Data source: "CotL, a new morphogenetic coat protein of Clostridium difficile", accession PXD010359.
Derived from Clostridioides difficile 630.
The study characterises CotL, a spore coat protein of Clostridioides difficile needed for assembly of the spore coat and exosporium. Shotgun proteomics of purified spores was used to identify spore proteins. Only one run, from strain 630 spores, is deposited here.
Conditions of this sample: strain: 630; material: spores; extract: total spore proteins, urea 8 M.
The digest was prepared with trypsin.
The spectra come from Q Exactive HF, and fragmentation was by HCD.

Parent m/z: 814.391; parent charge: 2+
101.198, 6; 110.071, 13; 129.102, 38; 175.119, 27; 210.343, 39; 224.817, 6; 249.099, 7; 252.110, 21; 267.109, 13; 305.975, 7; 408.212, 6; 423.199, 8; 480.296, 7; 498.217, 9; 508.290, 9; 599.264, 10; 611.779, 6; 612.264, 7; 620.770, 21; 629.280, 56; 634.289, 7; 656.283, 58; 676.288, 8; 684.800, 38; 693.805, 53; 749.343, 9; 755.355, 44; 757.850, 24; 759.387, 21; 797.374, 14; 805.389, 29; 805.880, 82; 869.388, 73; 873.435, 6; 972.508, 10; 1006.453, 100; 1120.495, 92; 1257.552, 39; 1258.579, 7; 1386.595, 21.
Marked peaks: imm H 110.07, y1 175.12, int EH-H2O 249.10, int HN 252.11, int EH 267.11, a4 480.30, y3 498.22, b4 508.29, y4 599.26, y10-NH3(2+) 620.77, y10(2+) 629.28, y5 656.28, y11-H2O(2+) 684.80, y11(2+) 693.81, y12-NH3(2+) 749.34, y6 755.36, y12(2+) 757.85, b6 759.39, parent-H2O(2+) 805.39, parent-NH3(2+) 805.88, y7 869.39, b7 873.44, b8 972.51, y8 1006.45, y9 1120.50, y10 1257.55, y11 1386.60
Peptide matches:
#1 IKEHNHNVGTC[Carbamidomethyl]YR | high
Modified residues: carbamidomethylation on C11 | Formula: C68H106N24O21S | Bond coverage: 11 of 12 | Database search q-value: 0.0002 | Protein match: Valine--tRNA ligase (valS, Q180A1) | Taxon: Clostridioides difficile | Measured neutral mass: 1626.767 Da | Order not fixed by the main ion series: C11-Y12